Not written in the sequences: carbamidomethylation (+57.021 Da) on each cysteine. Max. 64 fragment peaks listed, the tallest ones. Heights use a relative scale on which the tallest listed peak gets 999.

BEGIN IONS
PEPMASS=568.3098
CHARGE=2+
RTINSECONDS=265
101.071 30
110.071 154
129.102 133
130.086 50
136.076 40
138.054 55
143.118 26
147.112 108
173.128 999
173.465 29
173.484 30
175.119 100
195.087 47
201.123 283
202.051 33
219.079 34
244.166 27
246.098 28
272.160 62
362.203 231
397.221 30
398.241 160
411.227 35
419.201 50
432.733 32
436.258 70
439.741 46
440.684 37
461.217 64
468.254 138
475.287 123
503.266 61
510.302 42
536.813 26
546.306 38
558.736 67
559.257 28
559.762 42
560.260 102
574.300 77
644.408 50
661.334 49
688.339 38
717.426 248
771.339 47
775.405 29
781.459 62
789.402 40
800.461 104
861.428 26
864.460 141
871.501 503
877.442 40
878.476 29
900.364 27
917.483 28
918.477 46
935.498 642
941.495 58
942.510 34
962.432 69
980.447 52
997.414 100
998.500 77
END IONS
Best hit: TVAM[Oxidation]K[GG]ISQK (99%)
Calculated mass: 1134.6067 Da; Error: -1.4 ppm; Explained intensity: 67%; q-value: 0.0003; Protein: Aldehyde dehydrogenase 1A1 (Aldh1a1, P24549); Protein's organism: Mus musculus; Measured neutral mass: 1134.605 Da; Residues the ladder does not order: T1-V2, S7-Q8
Ions assigned: 147.112 (y1+), 362.203 (y3+), 475.287 (y4+), 717.426 (y5+), 864.460 (y6+), 432.733 (y6++), 935.498 (y7+), 468.254 (y7++), 201.123 (b2+), 272.160 (b3+), 661.334 (b5+), 129.102 (y1-H2O+), 130.086 (y1-NH3+), 800.461 (y6-CH4SO+), 871.501 (y7-CH4SO+), 917.483 (y7-H2O+), 918.477 (y7-NH3+), 173.128 (a2+), 244.166 (a3+), 219.079 (internal-AM[Oxidation]), 461.217 (internal-AM[Oxidation]K[GG]), 503.266 (internal-M[Oxidation]K[GG]I), 574.300 (internal-AM[Oxidation]K[GG]I), 101.071 (immonium Q)

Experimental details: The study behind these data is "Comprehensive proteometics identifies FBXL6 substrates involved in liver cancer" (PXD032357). This one is from Mus musculus. Sample conditions: material: liver tissue; health: tumour-adjacent tissue. The sample was digested using trypsin. Instrument and fragmentation method: Orbitrap Fusion, HCD.